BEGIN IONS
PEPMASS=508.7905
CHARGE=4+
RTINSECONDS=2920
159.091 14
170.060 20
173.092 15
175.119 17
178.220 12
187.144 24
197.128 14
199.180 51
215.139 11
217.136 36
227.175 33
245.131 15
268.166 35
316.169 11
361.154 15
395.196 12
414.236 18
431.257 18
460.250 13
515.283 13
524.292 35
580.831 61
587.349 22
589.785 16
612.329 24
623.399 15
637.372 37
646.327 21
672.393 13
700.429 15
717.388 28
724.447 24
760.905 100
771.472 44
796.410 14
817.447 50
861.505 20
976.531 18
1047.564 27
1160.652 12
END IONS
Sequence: ATLLLSC[Carbamidomethyl]LLADHTVHVLR
Match confidence: 99%
Modified residues: carbamidomethylation on C7
Formula: C90H154N26O25S
Monoisotopic mass: 2031.1299 Da
Precursor error: +1.5 ppm
Matched intensity: 68%
Source protein: Rho GTPase-activating protein 11A (ARHGAP11A, Q6P4F7)
Location: 155-172
Protein's organism: Homo sapiens
Neutral mass: 2031.133 Da
Stretches of unproven order: A1-T2, V14-L17
What each peak is: b2 = 173.092, y1 = 175.119, internal-TL-CO = 187.144, internal-TL-H2O = 197.128, internal-LL-CO = 199.180, internal-TL = 215.139, internal-LL = 227.175, b3-H2O = 268.166, internal-LSC[Carbamidomethyl] = 361.154, y7++ = 431.257, y9-H2O++ = 515.283, y9++ = 524.292, y10++ = 580.831, y5 = 623.399, y11++ = 637.372, y12++ = 717.388, y6 = 724.447, y13++ = 760.905, y14++ = 817.447, y7 = 861.505, y8 = 976.531, y9 = 1047.564, y10 = 1160.652

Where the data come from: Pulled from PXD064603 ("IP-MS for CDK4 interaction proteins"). The specimen is from Homo sapiens. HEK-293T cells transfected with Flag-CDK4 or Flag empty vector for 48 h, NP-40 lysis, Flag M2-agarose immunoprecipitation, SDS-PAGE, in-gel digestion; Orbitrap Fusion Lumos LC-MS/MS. Recorded for this sample: strain: HEK-293T; material: cells; genotype: Flag empty vector; treatment: anti-Flag immunoprecipitation; time: 48 h after transfection; extract: Flag M2-agarose pull-down, SDS-PAGE. The protein sample was treated with trypsin for digestion. Instrument used: Orbitrap Fusion Lumos. Fragmentation used: HCD.